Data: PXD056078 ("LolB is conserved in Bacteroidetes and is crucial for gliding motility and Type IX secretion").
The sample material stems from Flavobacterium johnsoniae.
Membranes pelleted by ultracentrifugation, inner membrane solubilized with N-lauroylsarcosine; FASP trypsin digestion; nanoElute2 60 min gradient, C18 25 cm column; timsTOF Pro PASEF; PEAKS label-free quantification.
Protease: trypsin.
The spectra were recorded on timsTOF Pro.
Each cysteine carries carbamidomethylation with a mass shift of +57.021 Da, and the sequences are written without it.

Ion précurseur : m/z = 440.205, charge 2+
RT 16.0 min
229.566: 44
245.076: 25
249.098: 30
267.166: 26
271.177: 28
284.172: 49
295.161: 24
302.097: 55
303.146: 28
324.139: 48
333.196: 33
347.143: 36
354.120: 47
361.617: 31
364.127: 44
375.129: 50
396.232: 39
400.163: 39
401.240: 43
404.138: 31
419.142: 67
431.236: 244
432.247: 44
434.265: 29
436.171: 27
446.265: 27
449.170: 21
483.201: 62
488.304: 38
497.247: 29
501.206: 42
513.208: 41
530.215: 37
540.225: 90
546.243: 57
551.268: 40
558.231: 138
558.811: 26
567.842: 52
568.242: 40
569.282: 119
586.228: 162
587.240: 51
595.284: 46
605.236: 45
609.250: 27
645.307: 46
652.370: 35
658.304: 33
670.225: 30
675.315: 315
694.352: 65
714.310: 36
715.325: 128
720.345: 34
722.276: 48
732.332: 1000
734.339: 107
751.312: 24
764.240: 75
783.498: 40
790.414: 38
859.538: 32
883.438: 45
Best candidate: FGEDFHK - 0.95
Mods: none; Molecular formula: C41H54N10O12; Share of listed intensity explained: 39%; Cleavages seen: 4 of 6; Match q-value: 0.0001; Protein: PKD domain-containing protein (BKM63_07315, A0A1J7BVF8); Protein positions: 427-433; Taxon: Flavobacterium johnsoniae; Stretches of unproven order: E3-D4, H6-K7
Peak assignments: {"284.172": "y2", "302.097": "internal GED", "400.163": "internal DFH", "431.236": "y3", "449.170": "b4", "675.315": "y5", "714.310": "y6-H2O", "732.332": "y6"}